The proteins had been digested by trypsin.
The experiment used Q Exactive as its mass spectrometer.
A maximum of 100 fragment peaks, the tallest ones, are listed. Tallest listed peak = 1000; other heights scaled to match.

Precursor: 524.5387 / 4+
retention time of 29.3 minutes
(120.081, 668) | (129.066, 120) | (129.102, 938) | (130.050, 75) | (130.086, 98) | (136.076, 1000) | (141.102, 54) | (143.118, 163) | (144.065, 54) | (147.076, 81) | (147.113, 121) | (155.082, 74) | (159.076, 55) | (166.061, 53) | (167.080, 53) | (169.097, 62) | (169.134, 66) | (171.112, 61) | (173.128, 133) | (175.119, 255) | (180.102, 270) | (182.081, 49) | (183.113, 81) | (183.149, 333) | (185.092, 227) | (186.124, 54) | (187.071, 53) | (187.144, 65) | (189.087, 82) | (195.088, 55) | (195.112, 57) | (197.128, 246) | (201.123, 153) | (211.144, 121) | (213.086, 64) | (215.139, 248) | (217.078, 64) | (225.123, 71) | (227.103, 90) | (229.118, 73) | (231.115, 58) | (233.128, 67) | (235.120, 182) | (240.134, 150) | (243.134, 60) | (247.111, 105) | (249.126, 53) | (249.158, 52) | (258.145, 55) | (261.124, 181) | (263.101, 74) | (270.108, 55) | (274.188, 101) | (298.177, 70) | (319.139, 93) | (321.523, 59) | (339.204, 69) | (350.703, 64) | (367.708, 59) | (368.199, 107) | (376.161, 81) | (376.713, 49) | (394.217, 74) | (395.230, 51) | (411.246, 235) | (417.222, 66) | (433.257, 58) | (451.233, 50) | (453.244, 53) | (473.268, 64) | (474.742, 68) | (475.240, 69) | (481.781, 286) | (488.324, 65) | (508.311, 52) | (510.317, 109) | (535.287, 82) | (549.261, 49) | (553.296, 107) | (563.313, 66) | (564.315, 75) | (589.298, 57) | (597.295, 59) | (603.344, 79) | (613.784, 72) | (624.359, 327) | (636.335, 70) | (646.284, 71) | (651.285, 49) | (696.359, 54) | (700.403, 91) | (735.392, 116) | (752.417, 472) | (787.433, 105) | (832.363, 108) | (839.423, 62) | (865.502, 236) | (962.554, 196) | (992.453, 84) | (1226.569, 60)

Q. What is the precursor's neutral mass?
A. Multiplying (m/z − 1.00728) by 4 gives a neutral mass of 2094.126 Da.

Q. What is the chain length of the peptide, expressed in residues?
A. 18 residues in total.

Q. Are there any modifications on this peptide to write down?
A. No.

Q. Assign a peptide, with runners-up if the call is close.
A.
1) EIEKATQGIYPLQNVHVR (0.99)

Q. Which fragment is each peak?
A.
136.076	imm. Y
175.119	y(1)
215.139	a(2)
225.123	b(2)-18
243.134	b(2)
274.188	y(2)
321.523	y(8)^3+
339.204	internal PLQ
368.199	y(6)-17^2+
376.713	y(6)^2+
394.217	y(3)-17
411.246	y(3)
433.257	y(7)^2+
453.244	internal PLQN
473.268	y(8)-17^2+
481.781	y(8)^2+
510.317	y(4)
553.296	b(5)-18
563.313	y(9)^2+
624.359	y(5)
735.392	y(6)-17
752.417	y(6)
839.423	b(8)-18
865.502	y(7)
962.554	y(8)

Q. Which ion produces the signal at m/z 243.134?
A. mz=243.134; ion=b(2); description=the first 2 residues (EI), charge 1+

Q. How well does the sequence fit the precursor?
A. Calculation gives m/z 524.5378, hence an error of +1.7 ppm.

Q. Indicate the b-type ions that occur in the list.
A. b2.